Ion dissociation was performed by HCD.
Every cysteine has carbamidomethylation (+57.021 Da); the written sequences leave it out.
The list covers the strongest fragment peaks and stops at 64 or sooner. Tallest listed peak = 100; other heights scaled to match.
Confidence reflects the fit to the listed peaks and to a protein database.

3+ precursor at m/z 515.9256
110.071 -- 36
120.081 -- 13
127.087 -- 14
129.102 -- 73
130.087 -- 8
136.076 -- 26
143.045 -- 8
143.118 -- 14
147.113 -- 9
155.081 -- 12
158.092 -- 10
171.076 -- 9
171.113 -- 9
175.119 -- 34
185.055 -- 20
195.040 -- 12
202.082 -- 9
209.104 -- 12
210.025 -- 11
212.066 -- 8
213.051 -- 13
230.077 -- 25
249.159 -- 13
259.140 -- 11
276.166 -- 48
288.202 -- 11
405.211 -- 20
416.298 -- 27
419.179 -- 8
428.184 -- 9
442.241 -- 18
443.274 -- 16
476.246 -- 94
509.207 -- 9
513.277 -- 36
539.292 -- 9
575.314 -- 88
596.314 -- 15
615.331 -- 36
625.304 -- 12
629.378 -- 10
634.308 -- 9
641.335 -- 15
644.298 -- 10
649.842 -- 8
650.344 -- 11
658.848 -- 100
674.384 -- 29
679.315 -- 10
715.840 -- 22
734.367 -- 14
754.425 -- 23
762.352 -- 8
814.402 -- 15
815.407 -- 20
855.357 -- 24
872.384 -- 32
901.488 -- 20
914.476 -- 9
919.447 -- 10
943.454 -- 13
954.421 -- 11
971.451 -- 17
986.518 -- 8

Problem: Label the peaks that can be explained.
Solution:
y1+	175.119
y2+	276.166
y3+	405.211
y4+	476.246
y5+	575.314
y6+	674.384
y9+	986.518
y11++	615.331
y12++	658.848
b2+	230.077
b8+	872.384
b9+	971.451
y1-NH3+	158.092
y2-NH3+	259.140
y12-H2O++	649.842
b2-H2O+	212.066
b2-NH3+	213.051
b8-NH3+	855.357
b8-NH3++	428.184
b9-NH3+	954.421
a2+	202.082
a9+	943.454
internal VA-CO	143.118
internal VA	171.113
y12-H2O++ 13C	650.344

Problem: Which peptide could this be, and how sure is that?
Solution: DNSSRPSQVVAETR (prob. 0.99)
Further peaks fit a co-eluting peptide: KFLQPGSPR/2 at m/z 515.30, with y5+ 513.277, y6+ 641.335, y7+ 754.425, y8+ 901.488